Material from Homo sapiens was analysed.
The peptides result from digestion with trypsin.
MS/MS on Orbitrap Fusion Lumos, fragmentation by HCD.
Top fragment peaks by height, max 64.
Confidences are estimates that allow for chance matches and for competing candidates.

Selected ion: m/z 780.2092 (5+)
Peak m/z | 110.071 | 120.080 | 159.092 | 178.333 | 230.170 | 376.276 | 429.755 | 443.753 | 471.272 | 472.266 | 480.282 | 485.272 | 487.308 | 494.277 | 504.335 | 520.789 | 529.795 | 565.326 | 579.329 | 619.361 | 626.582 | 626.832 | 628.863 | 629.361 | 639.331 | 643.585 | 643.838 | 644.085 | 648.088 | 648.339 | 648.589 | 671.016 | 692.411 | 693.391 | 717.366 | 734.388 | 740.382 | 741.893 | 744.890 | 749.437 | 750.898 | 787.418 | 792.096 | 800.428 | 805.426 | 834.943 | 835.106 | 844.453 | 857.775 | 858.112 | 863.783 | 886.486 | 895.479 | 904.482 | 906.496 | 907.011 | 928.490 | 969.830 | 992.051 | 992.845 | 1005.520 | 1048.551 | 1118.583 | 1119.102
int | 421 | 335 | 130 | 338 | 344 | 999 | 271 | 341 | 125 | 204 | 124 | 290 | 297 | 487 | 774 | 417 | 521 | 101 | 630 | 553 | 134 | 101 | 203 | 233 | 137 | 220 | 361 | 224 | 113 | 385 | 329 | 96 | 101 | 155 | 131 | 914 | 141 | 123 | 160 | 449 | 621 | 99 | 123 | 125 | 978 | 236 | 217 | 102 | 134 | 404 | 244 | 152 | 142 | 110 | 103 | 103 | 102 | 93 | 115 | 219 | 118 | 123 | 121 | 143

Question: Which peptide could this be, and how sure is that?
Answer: [+229.1629]-TIFTGHTAVVEDVSWHLLHESLFGSVADDQK[+229.1629], confident

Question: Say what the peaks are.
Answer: 110.071 = imm(H); 120.080 = imm(F); 159.092 = imm(W); 230.170 = intact tag; 376.276 = y1; 443.753 = b6^2; 485.272 = b7-H2O^2; 487.308 = y2-NH3; 494.277 = b7^2; 504.335 = y2; 520.789 = b8-H2O^2; 529.795 = b8^2; 579.329 = b9^2; 619.361 = y3; 628.863 = b10^2; 629.361 = b10^2 isotope; 693.391 = b11^2; 717.366 = y4-NH3; 734.388 = y4; 741.893 = b12-H2O^2; 749.437 = b5; 750.898 = b12^2; 787.418 = y5-H2O; 800.428 = b13^2; 805.426 = y5; 834.943 = b14-H2O^2; 863.783 = b21^3; 1005.520 = b16^2; 1048.551 = y8

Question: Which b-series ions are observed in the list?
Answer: b5, b6, b7, b8, b9, b10, b11, b12, b13, b16 and b21.

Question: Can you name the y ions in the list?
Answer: y1, y2, y3, y4, y5 and y8.

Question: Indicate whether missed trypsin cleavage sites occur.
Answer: It has none.